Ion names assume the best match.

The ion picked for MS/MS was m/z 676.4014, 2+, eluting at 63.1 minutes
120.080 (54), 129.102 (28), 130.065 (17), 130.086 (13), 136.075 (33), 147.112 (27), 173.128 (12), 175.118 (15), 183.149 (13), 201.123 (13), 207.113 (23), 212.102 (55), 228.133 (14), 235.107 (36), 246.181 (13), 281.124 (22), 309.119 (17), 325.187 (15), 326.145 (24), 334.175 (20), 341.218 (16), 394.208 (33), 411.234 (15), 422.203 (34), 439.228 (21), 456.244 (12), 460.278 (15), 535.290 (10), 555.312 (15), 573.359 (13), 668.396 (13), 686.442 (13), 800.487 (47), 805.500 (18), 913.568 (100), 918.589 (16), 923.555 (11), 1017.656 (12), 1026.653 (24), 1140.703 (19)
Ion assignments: 147.11 is y1 +K | 246.18 is y2 +V | 460.28 is y4 +DV | 573.36 is y5 +L | 686.44 is y6 +L | 800.49 is y7 +N | 913.57 is y8 +I | 1026.65 is y9 +I | 1140.70 is y10 +N | 212.10 is b3 +GGP | 326.15 is b4 +N | 439.23 is b5 +I | 129.10 is y1-18 | 130.09 is y1-17 | 309.12 is b4-17 | 422.20 is b5-17 | 535.29 is b6-17 | 411.23 is a5 | 228.13 is int(NI) | 325.19 is int(PNI) | 341.22 is int(NII) | 456.24 is int(NLLD)
Candidate: GGPNIINLLDVVK
Confidence: 99%
Mods: none
Elemental formula: C61H106N16O18
Calculated mass: 1350.7871 Da
Error: +0.8 ppm
Backbone bonds with an ion: 9 of 12
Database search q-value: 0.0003

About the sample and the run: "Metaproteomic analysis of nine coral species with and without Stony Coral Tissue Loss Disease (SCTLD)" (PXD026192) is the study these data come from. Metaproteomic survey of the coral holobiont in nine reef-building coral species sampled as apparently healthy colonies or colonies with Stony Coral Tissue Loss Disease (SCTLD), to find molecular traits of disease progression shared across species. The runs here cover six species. Sample details: organism: Dichocoenia stokesii; material: coral nubbin (tissue with skeleton). Protease used: trypsin. These spectra were measured on Orbitrap Fusion Lumos.